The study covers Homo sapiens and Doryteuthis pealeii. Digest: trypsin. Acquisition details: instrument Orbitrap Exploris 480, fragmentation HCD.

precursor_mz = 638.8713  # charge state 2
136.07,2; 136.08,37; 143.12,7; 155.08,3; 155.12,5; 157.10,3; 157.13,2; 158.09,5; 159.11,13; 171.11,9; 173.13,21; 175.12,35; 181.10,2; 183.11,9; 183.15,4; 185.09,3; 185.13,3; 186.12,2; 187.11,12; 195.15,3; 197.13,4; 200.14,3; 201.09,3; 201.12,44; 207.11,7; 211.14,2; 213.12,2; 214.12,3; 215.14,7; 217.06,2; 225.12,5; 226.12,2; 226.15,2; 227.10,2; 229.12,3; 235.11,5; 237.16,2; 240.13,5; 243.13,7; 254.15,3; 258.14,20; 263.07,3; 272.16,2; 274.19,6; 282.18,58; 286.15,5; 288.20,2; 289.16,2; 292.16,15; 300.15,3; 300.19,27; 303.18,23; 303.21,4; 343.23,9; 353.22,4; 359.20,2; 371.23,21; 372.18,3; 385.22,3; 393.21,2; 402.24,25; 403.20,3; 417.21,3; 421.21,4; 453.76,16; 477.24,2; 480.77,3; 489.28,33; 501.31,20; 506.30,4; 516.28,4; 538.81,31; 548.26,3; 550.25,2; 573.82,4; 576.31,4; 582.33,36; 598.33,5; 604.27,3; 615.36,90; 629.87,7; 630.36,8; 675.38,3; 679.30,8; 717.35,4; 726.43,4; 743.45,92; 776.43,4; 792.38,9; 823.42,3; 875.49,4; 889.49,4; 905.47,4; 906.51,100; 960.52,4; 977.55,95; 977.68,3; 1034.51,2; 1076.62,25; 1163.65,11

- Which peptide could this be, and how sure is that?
  LSVAYKNVVGAR [confident, 99%]

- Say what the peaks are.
  136.08 is imm Y | 143.12 is internal VA-CO | 157.10 is internal VG | 158.09 is y1-NH3 | 159.11 is internal SV-CO | 171.11 is internal VA | 173.13 is a2 | 175.12 is y1 | 183.11 is b2-H2O | 186.12 is internal NV-CO | 187.11 is internal SV | 201.12 is b2 | 207.11 is internal AY-CO | 214.12 is internal NV | 235.11 is internal AY | 240.13 is internal SVA-H2O | 258.14 is internal SVA | 282.18 is b3-H2O | 286.15 is y3-NH3 | 292.16 is internal YK | 300.19 is b3 | 303.18 is y3 | 343.23 is a4 | 353.22 is b4-H2O | 371.23 is b4 | 385.22 is y4-NH3 | 402.24 is y4 | 421.21 is internal SVAY | 453.76 is y8++ | 477.24 is internal AYKN | 480.77 is y9-NH3++ | 489.28 is y9++ | 501.31 is y5 | 516.28 is b5-H2O | 538.81 is y10++ | 573.82 is y11-NH3++ | 582.33 is y11++ | 598.33 is y6-NH3 | 615.36 is y6 | 629.87 is p-H2O++ | 630.36 is p-NH3++ | 726.43 is y7-NH3 | 743.45 is y7 | 776.43 is b7 | 875.49 is b8 | 889.49 is y8-NH3 | 906.51 is y8 | 960.52 is y9-NH3 | 977.55 is y9 | 1076.62 is y10 | 1163.65 is y11

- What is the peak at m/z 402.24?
  What appears at m/z 402.24 is y4, namely the last 4 residues (VGAR), charge 1+.

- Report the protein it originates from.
  14-3-3 protein eta (YWHAH, Q04917, Homo sapiens), residues 45 to 56 (shared; other genes: 3).

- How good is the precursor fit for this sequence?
  Since the calculated m/z is 638.8722, the error works out to -1.5 ppm.

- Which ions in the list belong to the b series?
  b2, b3, b4, b7 and b8.